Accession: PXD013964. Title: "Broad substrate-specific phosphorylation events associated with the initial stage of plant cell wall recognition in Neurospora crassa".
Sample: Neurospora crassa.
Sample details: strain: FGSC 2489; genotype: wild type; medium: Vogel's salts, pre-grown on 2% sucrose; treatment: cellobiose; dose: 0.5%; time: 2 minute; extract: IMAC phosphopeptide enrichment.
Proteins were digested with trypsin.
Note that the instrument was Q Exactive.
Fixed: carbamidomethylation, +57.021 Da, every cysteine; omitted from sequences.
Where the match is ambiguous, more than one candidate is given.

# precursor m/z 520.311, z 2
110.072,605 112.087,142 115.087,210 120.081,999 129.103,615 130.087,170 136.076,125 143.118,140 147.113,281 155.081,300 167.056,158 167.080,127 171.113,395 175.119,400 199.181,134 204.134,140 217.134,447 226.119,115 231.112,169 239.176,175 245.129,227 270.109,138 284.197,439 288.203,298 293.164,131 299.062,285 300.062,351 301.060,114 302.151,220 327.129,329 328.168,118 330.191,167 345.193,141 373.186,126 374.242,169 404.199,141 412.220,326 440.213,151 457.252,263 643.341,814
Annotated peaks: 129.10 (y1-H2O); 130.09 (y1-NH3); 143.12 (a2); 147.11 (y1); 171.11 (b2); 204.13 (y2); 270.11 (PGD internal); 284.20 (b3); 327.13 (PGDG internal); 374.24 (y4); 440.21 (PGDGI internal); 643.34 (y7)
Potential peptides:
#1 IGLIPGDGIGK (confidence 0.99)
Formula: C47H82N12O14; Share of listed intensity explained: 35%; Backbone bonds with an ion: 6 of 10; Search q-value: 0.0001; Protein match: homoisocitrate dehydrogenase (lys-7, Q7SH15); Position in protein: 53-63; Organism: Neurospora crassa; Observed mass: 1038.607 Da; Residues the ladder does not order: I1-G2, P5-D7, G8-I9